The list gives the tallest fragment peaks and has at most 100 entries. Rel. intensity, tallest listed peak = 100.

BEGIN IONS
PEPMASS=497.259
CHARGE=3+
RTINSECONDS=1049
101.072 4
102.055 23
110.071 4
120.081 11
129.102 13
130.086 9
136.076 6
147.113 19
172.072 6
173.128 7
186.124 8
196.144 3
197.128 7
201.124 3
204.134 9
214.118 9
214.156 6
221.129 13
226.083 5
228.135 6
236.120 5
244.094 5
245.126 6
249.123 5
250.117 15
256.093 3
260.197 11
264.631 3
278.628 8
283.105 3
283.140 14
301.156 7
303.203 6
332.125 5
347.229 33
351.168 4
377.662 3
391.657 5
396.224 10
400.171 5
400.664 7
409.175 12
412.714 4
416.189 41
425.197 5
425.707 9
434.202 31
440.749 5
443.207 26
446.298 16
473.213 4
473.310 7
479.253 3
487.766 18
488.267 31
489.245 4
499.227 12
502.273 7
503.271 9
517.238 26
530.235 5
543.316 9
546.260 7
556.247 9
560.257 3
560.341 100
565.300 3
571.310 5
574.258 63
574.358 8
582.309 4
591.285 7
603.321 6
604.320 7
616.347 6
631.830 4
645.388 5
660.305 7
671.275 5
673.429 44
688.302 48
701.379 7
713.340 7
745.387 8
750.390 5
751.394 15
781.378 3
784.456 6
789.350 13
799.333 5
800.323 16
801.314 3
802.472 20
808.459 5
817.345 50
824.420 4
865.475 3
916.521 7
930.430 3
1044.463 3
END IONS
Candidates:
- RGSDTGNEINVSIK: 0.99
Mods: none | Chemical formula: C60H104N20O24 | Monoisotopic mass: 1488.7532 Da | Share of listed intensity explained: 63% | Cleavages seen: 10 of 13 | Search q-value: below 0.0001 | Protein: TonB-dependent receptor plug (Celly_0667, F0RBA0) | Taxon: Cellulophaga lytica | Measured neutral mass: 1488.755 Da | Residues whose order the peaks leave open: R1-D4
Peak assignments:
| m/z | ion |
|---|---|
| 102.055 | imm E |
| 129.102 | y1-H2O |
| 130.086 | y1-NH3 |
| 147.113 | y1 |
| 172.072 | internal GN |
| 173.128 | internal SI-CO |
| 186.124 | internal NV-CO |
| 201.124 | internal SI |
| 214.118 | internal NV |
| 226.083 | internal NE-H2O |
| 228.135 | internal IN |
| 244.094 | internal NE |
| 250.117 | b5-H2O++ |
| 260.197 | y2 |
| 278.628 | b6-H2O++ |
| 347.229 | y3 |
| 400.171 | b8-H2O++ |
| 400.664 | b8-NH3++ |
| 409.175 | b8++ |
| 416.189 | b4 |
| 446.298 | y4 |
| 489.245 | a5 |
| 499.227 | b5-H2O |
| 517.238 | b5 |
| 543.316 | y5-NH3 |
| 546.260 | a6 |
| 556.247 | b6-H2O |
| 560.341 | y5 |
| 574.258 | b6 |
| 660.305 | a7 |
| 671.275 | b7-NH3 |
| 673.429 | y6 |
| 688.302 | b7 |
| 745.387 | precursor++ |
| 784.456 | y7-H2O |
| 789.350 | a8 |
| 799.333 | b8-H2O |
| 800.323 | b8-NH3 |
| 802.472 | y7 |
| 817.345 | b8 |
| 930.430 | b9 |
| 1044.463 | b10 |

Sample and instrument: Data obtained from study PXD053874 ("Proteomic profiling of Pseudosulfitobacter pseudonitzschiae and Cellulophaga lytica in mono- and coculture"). Species in the dataset: Cellulophaga lytica and Pseudosulfitobacter pseudonitzschiae. The sample: material: cells from agar colonies; medium: RMAR agar (1.2% agar). Digestion: trypsin. Fragment spectra were generated by HCD and measured on Orbitrap Exploris 480.